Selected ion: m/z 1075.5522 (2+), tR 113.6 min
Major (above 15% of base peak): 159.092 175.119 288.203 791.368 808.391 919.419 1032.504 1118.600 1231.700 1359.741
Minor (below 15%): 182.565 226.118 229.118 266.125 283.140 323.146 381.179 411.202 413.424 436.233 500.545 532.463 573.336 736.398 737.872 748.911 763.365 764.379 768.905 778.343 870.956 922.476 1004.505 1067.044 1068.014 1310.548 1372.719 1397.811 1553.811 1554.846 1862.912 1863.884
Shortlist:
1. [-17.0265]-QLWWGHQIPVWYGLDLR	0.99
Modified residues: cyclisation to pyroglutamate on the N-terminus
Formula: C106H144N26O23
Calculated mass: 2149.0898 Da
Intensity explained: 79%
Cleavages seen: 11 of 16
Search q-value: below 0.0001
Source protein: Valine--tRNA ligase (valS, A1B4H8)
Protein's organism: Paracoccus denitrificans
Precursor neutral mass: 2149.090 Da
Labelled peaks:
immonium W	159.092
y1	175.119
int(LD)	229.118
int(HQ)	266.125
y2	288.203
int(GHQ)	323.146
b3	411.202
int(GHQI)	436.233
y5	573.336
y6	736.398
y12^2	748.911
a6	763.365
y13-NH3^2	768.905
b6	791.368
b7	919.419
y7	922.476
a8	1004.505
b8	1032.504
parent-NH3^2	1067.044
y9	1118.600
y11	1359.741
y13	1553.811
b15	1862.912

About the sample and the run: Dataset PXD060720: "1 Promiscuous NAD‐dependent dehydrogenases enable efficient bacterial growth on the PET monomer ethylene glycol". The sample under study is from Paracoccus denitrificans SD1. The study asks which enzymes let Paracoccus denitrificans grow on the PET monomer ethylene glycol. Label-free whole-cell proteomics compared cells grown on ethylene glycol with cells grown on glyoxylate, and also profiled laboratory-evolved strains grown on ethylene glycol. Experimental condition: material: cells. Proteolysis was carried out with trypsin. Mass spectrometer: Orbitrap Exploris 480. Fragmentation method: HCD.